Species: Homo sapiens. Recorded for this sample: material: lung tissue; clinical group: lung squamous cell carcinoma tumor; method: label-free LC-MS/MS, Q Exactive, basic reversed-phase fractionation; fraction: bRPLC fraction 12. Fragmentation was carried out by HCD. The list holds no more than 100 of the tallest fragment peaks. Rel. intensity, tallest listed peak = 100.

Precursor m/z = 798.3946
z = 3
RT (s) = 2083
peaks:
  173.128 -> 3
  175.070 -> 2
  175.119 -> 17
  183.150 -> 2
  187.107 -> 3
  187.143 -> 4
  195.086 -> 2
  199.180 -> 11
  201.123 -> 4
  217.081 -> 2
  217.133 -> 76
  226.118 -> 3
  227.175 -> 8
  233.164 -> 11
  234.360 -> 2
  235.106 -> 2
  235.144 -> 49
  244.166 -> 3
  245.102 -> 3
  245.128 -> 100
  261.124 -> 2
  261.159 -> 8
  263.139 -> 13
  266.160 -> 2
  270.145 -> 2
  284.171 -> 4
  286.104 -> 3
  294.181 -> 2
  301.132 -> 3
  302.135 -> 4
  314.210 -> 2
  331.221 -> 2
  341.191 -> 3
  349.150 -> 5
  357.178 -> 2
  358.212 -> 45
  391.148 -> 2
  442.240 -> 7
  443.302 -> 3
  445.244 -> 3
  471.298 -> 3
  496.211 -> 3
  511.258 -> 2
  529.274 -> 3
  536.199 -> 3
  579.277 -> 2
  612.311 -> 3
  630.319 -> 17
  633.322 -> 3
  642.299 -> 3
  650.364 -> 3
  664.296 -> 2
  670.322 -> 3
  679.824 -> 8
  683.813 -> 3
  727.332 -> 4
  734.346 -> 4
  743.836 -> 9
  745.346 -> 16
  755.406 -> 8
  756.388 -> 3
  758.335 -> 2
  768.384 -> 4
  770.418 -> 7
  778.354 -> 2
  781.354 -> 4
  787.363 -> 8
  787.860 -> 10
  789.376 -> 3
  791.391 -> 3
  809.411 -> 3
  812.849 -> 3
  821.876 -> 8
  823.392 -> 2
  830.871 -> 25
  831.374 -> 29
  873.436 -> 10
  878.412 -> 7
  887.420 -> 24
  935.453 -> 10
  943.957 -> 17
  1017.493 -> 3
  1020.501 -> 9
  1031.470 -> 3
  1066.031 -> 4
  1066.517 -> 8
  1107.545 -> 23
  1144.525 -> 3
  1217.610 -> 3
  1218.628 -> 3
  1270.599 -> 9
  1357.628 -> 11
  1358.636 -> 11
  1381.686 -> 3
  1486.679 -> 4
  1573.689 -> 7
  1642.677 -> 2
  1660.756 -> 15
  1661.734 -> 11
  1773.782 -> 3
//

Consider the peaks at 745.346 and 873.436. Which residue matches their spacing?
Measured gap 128.090 versus residue mass 128.095: a match to lysine (K).

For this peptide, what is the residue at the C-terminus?
Lysine, symbol K.

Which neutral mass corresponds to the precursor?
2392.162 Da. Working: subtract the proton mass 1.00728 from the m/z, then multiply by 3.

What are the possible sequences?
VYPFIISSESYSFKDTSTGHK (prob. 0.99)

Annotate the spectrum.
b2-H2O = 245.128, a2 = 235.144, internal-PFI = 358.212, y15^2+ M+1 = 831.374, y15^2+ = 830.871, y16^2+ = 887.420, y10 = 1107.545, y6 = 630.319, y17^2+ = 943.957, y7 = 745.346, y15 = 1660.756, b2 = 263.139, internal-II-CO = 199.180, y12 M+1 = 1358.636, y12 = 1357.628, internal-FI-CO = 233.164, y8 = 873.436, y17-NH3^2+ = 935.453, y14^2+ M+1 = 787.860, y9 = 1020.501, y11 = 1270.599, y13^2+ = 743.836, internal-II = 227.175, y14^2+ = 787.363, internal-FI = 261.159, y15-H2O^2+ = 821.876, y16-H2O^2+ = 878.412, y4 = 442.240, y14 = 1573.689, internal-IS = 201.123, y7-H2O = 727.332, y13 = 1486.679, y2 = 284.171, y19^2+ = 1066.031, y18^2+ = 1017.493, internal-PFII = 471.298, y5 = 529.274, y6-H2O = 612.311, y3 = 341.191, y12-H2O^2+ = 670.322, internal-IS-CO = 173.128, internal-YP = 261.124, y5-H2O = 511.258, internal-SE = 217.081, y2-H2O = 266.160, y14-H2O^2+ = 778.354, internal-SS = 175.070, internal-GH = 195.086, internal-SF = 235.106

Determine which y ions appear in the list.
y2, y3, y4, y5, y6, y7, y8, y9, y10, y11, y12, y13, y14, y15, y16, y17, y18 and y19.